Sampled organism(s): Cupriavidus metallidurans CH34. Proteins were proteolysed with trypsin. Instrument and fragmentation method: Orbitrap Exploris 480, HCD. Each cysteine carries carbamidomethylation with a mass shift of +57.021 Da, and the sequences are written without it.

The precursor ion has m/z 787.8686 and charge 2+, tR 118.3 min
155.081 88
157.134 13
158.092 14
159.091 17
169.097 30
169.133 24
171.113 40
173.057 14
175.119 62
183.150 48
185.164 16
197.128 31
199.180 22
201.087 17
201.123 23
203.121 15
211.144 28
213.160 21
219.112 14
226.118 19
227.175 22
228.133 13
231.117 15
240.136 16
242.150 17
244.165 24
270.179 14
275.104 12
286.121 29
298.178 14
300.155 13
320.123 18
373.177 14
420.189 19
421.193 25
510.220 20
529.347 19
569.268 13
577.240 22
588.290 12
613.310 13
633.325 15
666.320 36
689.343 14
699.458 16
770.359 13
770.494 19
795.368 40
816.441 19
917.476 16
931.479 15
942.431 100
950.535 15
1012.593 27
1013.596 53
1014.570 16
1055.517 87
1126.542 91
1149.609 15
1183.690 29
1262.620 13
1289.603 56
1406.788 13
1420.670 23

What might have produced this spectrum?
1. GPMYALFEGEFGTR (99%)

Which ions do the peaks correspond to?
b2 155.081
y1-NH3 158.092
y1 175.119
b3 286.121
y6 666.320
y7 795.368
y8 942.431
y9 1055.517
y10 1126.542
y11 1289.603
y12 1420.670

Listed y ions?
y1, y6, y7, y8, y9, y10, y11 and y12.